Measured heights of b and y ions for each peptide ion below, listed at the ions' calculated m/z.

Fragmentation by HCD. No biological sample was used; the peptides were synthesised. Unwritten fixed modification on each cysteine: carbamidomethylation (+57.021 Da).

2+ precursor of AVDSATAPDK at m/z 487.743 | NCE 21
147.113 1 y1
171.113 37 b2
286.140 11 b3
359.193 9 y3
373.172 4 b4
402.690 2 y8 2+
430.230 6 y4
444.209 4 b5
452.225 2 y9 2+
531.277 14 y5
545.257 2 b6
602.314 12 y6
616.294 2 b7
689.346 15 y7
804.373 100 y8
903.442 1 y9

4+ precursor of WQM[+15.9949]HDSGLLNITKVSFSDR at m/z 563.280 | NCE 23
175.119 9 y1
300.123 3 b4 2+
306.143 2 y5 2+
315.145 8 b2
355.677 6 y6 2+
357.637 20 b5 2+
377.178 8 y3
389.544 8 y10 3+
401.153 10 b6 2+
419.725 11 y7 2+
427.238 12 y11 3+
429.664 2 b7 2+
470.248 29 y8 2+
486.206 16 b8 2+
524.246 14 y4
526.790 20 y9 2+
542.748 16 b9 2+
547.280 28 b14 3+
576.291 3 b15 3+
583.812 100 y10 2+
599.769 20 b10 2+
611.278 37 y5
640.354 61 y11 2+
645.991 42 y17 3+
656.311 8 b11 2+
688.677 31 y18 3+
696.896 3 y12 2+
706.835 7 b12 2+
710.347 27 y6
725.407 29 y13 2+
768.923 17 y14 2+
770.882 6 b13 2+
826.436 12 y15 2+
838.442 8 y7
858.320 6 b7
894.966 2 y16 2+
939.489 6 y8
971.404 18 b8
1084.488 2 b9

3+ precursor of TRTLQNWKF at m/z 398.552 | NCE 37
166.086 65 y1
180.106 4 b3 2+
258.156 64 b2
294.181 52 y2
359.204 100 b3
472.288 64 b4
480.261 8 y3
600.346 17 b5

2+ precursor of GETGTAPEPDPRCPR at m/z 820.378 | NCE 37
175.119 2 y1
187.071 3 b2
272.172 5 y2
288.119 2 b3
432.202 6 y3
446.188 2 b5
449.222 7 y7 2+
517.225 6 b6
562.269 5 y9 2+
597.788 2 y10 2+
685.356 100 y5
727.346 6 y13 2+
743.321 2 b8
897.436 3 y7
955.400 5 b10
1123.531 6 y9

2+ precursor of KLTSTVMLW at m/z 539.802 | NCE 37
205.097 100 y1
242.186 6 b2
318.181 29 y2
343.234 6 b3
430.266 3 b4
531.314 6 b5
630.382 33 b6
761.423 32 b7
874.507 9 b8

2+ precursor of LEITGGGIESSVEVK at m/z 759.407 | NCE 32
147.113 5 y1
243.134 100 b2
246.181 8 y2
356.218 9 b3
375.224 7 y3
457.266 6 b4
474.292 5 y4
502.767 1 y10 2+
514.287 1 b5
531.277 1 y11 2+
561.324 6 y5
571.309 1 b6
581.801 4 y12 2+
628.330 3 b7
638.343 2 y13 2+
648.356 14 y6
741.414 1 b8
777.399 19 y7
870.457 1 b9
890.483 5 y8
947.504 9 y9
957.489 1 b10
1004.526 15 y10
1061.547 41 y11
1162.595 40 y12
1272.632 1 b13
1275.679 10 y13
1404.722 1 y14

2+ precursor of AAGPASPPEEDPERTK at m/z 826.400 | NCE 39
143.081 3 b2
147.113 1 y1
200.103 3 b3
248.160 1 y2
297.156 7 b4
368.193 2 b5
404.262 10 y3
455.225 1 b6
533.304 1 y4
550.765 9 y9 2+
599.291 15 y10 2+
630.357 100 y5
745.384 6 y6
874.427 6 y7
1003.469 5 y8
1100.522 19 y9
1197.575 29 y10
1284.607 6 y11
1355.644 2 y12
1452.697 1 y13
1509.718 1 y14